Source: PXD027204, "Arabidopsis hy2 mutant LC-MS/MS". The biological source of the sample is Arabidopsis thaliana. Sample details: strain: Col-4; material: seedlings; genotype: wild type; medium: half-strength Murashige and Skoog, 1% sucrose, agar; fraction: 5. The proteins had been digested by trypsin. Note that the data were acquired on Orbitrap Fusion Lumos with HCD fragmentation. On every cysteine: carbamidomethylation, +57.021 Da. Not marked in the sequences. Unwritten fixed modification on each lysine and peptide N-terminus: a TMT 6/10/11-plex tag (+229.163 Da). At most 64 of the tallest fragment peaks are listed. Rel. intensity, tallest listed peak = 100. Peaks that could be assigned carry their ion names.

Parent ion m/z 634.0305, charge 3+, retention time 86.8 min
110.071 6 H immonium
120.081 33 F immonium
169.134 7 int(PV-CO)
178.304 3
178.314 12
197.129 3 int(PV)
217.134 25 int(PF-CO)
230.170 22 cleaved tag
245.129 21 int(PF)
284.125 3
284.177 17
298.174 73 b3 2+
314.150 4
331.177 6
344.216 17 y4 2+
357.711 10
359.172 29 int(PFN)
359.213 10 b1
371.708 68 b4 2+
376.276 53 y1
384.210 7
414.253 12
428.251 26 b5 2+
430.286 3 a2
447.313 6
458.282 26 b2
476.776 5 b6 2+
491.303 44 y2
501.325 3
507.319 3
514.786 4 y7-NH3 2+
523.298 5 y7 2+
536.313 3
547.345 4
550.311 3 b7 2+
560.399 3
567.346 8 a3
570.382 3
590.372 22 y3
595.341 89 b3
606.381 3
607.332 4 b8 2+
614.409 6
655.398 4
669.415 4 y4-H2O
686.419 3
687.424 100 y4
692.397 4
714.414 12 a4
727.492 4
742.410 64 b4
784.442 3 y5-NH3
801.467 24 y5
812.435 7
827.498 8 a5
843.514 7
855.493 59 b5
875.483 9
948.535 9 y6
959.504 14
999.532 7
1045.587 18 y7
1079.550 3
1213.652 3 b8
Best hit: EVHFLPFNPVDK
Confidence: 0.99
PTMs: only the fixed ones; Elemental formula: C85[13C]8H140N18[15N]2O22; Error: +1.9 ppm; Cleavages seen: 11 of 11; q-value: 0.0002; Observed mass: 1899.070 Da; Order not fixed by the main ion series: none
Another precursor seems to contribute: NPTLYGLAPDALAK/3 at m/z 634.71, with 447.313 -> y2, 560.399 -> y3, 655.398 -> b4, 843.514 -> y6, 875.483 -> b6